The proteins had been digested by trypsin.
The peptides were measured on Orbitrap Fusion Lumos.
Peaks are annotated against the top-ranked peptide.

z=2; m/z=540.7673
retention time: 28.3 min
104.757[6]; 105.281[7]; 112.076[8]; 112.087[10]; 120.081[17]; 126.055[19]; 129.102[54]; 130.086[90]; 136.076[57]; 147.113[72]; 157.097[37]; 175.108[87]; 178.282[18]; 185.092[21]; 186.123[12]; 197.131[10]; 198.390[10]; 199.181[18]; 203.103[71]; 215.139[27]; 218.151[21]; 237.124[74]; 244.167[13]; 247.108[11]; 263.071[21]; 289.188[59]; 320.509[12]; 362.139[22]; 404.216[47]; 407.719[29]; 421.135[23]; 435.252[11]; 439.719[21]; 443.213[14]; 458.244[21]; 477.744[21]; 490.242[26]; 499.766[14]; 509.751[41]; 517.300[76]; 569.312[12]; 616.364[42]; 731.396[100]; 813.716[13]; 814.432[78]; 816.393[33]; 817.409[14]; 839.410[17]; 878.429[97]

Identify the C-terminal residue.
Lysine, symbol K.

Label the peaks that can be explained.
  147.113 y1
  218.151 y2
  289.188 y3
  404.216 y4
  517.300 y5
  616.364 y6
  731.396 y7
  878.429 y8
  439.719 y8^2
  490.242 y9^2
  203.103 b2
  129.102 y1-H2O
  130.086 y1-NH3
  814.432 y8-CH4SO
  407.719 y8-CH4SO^2
  458.244 y9-CH4SO^2
  185.092 b2-H2O
  175.108 a2
  263.071 internal-M[Oxidation]D
  362.139 internal-M[Oxidation]DV
  443.213 internal-DVID

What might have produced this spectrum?
* TTM[Oxidation]DVIDAAK [99%]

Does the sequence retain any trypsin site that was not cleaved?
No, none.

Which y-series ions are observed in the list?
y1, y2, y3, y4, y5, y6, y7, y8 and y9.

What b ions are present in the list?
b2.

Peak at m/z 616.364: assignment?
That's y6 at m/z 616.364, in other words the last 6 residues (VIDAAK), charge 1+.